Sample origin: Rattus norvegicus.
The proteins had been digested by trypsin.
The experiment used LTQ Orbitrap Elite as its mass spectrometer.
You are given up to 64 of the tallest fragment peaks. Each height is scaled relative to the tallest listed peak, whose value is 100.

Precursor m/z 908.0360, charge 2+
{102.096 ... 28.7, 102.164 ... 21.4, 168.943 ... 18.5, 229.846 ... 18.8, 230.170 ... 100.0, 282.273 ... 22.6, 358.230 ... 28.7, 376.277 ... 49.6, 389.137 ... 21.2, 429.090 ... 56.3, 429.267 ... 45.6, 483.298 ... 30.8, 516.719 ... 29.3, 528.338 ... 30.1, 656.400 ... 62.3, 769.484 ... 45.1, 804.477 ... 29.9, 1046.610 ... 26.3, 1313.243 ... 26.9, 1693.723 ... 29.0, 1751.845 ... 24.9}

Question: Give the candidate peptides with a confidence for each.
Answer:
* [TMT6plex]-QAVQILEELADK[TMT6plex] (prob. 99%)

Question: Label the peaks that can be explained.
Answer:
ion	m/z
whole tag	230.170
b1	358.230
y1	376.277
b2	429.267
b3	528.338
b4	656.400
b5	769.484
y5	804.477
y7	1046.610